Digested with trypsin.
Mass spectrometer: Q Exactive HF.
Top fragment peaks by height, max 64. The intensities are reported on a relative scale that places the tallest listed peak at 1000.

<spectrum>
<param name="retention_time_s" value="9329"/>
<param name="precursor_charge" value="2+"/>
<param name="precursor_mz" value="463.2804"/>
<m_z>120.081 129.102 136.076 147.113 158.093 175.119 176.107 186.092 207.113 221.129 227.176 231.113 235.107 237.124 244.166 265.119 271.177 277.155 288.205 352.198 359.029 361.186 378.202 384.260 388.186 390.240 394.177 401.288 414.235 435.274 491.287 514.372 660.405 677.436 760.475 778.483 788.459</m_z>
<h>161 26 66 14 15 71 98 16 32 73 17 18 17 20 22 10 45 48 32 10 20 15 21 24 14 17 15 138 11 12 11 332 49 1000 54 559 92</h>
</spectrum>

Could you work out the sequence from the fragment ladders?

The neutral mass is 924.546 Da for the 2+ precursor at m/z 463.2804.

From the C-terminus, the y series, with water plus one proton (19.018) as its origin:
y1 175.119: +156.101 = R
y2 288.205: +113.086 = L/I
y3 401.288: +113.083 = L/I
y4 514.372: +113.084 = L/I
y5 677.436: +163.064 = Y
y6 778.483: +101.047 = T
MH+ minus the last y ion: 147.07 = F

Record: peptide FTYLLLR, matched; mass 924.543 Da, calculated. These steps cannot tell L from I.

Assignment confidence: 99%
Annotation:
677.44: y5
778.48: y6
514.37: y4
120.08: F immonium
401.29: y3
221.13: a2
175.12: y1
136.08: Y immonium
760.48: y6-18
660.41: y5-17
277.16: int(YL)
271.18: y2-17
288.21: y2
384.26: y3-17
378.20: int(TYL)
237.12: int(TY-28)
231.11: b2-18
390.24: int(YLL)
227.18: int(LL)
394.18: b3-18
158.09: y1-17
491.29: int(TYLL)
265.12: int(TY)